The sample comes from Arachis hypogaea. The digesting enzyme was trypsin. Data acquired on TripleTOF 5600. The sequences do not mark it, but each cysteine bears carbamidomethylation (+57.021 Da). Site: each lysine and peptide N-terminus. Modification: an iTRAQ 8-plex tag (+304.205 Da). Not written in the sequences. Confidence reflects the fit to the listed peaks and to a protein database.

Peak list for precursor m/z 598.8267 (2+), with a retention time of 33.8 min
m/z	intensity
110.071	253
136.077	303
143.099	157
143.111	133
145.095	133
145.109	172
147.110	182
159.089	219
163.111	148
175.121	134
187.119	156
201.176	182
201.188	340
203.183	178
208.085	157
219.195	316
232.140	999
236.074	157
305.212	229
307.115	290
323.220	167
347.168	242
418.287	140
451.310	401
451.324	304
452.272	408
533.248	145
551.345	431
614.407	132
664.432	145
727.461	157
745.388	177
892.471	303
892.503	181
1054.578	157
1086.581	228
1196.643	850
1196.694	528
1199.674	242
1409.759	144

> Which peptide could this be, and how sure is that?
FVLWN(+0.98)GR (prob. 99%)

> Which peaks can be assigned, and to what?
175.12 -> y1 +R | 232.14 -> y2 +G | 347.17 -> y3 +N(+0.98) | 533.25 -> y4 +W | 745.39 -> y6 +VL | 452.27 -> b1 +F | 551.35 -> b2 +V | 664.43 -> b3 +L | 159.09 -> immonium W | 305.21 -> cleaved tag

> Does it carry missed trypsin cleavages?
Zero missed sites.

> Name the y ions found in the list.
y1, y2, y3, y4 and y6.